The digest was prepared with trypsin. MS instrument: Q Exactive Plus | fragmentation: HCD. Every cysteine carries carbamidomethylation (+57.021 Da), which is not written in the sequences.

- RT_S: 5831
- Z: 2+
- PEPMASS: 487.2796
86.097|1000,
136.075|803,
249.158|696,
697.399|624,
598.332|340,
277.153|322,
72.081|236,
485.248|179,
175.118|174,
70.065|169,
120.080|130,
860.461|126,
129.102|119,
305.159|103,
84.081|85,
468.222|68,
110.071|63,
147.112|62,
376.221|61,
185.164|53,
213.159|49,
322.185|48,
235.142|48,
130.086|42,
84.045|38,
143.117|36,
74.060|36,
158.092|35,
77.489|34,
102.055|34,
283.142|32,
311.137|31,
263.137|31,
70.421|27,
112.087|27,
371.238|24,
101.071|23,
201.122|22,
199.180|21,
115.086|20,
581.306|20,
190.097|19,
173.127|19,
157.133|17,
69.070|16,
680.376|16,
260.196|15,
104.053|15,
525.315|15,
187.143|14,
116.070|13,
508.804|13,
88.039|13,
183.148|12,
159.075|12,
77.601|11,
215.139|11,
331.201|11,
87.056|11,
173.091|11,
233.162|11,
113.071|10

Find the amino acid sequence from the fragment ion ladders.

With m/z 487.2796 and charge 2+, the precursor has a neutral mass of 972.545 Da.

y-ion ladder, read starting at the C-terminus, from H2O plus a proton (19.018):
y1 175.118: +156.100 = R
y2 322.185: +147.067 = F
y3 485.248: +163.063 = Y
y4 598.332: +113.084 = L/I
y5 697.399: +99.067 = V
y6 860.461: +163.062 = Y
From the final y ion to the whole peptide (MH+): 113.09 = L/I

b ions, from the N-terminus, starting at a proton (1.007):
b2 277.153: +276.146 = a gap that may be L/I + Y (this step gives no order)
b3 376.221: +99.068 = V

The spectrum matches LYVLYFR, whose calculated mass is 972.543 Da. Note that the steps do not separate L from I.

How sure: 99%
Assigned peaks:
72.081 → imm V
86.097 → imm L/I
112.087 → imm R-NH3
120.080 → imm F
136.075 → imm Y
158.092 → y1-NH3
175.118 → y1
185.164 → int. VL-CO
213.159 → int. VL
235.142 → int. YV-CO
249.158 → a2
263.137 → int. YV
277.153 → b2
283.142 → int. YF-CO
305.159 → y2-NH3
311.137 → int. YF
322.185 → y2
376.221 → b3
468.222 → y3-NH3
485.248 → y3
581.306 → y4-NH3
598.332 → y4
680.376 → y5-NH3
697.399 → y5
860.461 → y6